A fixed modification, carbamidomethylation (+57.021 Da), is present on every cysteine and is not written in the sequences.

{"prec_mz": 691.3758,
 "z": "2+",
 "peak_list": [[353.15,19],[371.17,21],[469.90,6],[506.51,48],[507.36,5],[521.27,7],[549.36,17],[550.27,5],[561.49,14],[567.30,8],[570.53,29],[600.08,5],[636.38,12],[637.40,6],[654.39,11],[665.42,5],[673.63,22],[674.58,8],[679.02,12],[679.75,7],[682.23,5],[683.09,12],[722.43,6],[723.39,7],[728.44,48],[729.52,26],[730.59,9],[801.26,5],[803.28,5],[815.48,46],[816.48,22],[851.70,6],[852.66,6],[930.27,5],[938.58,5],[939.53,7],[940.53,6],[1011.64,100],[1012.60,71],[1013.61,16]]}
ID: ELQPVSPGSAAGLR
ID confidence: probable, 90%
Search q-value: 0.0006 | Observed mass: 1380.737 Da | Order not fixed by the main ion series: E1-L2, P4-V5, P7-R14
Peak labels: 1011.64 -> y11+; 1012.60 -> y11+ 13C; 728.44 -> y8+; 506.51 -> y11++; 815.48 -> y9+; 570.53 -> y12++; 729.52 -> y8+ 13C; 816.48 -> y9+ 13C; 371.17 -> b3+; 353.15 -> b3-H2O+; 549.36 -> b5-H2O+; 561.49 -> y12-H2O++; 636.38 -> b6-H2O+; 654.39 -> b6+; 567.30 -> b5+; 723.39 -> a7+; 938.58 -> a10+

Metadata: Sample organism: Chlamydomonas reinhardtii. Recorded for this sample: run type: fraction series; strain: UTEX 2337 (cell wall-less); material: whole cells; extract: nuclear extract (CelLytic PN kit); method: size exclusion fractionation (BioSep-SEC-s4000), Orbitrap Fusion; fraction: 27. Protease: trypsin. Fragment tolerance: 0.5 m/z.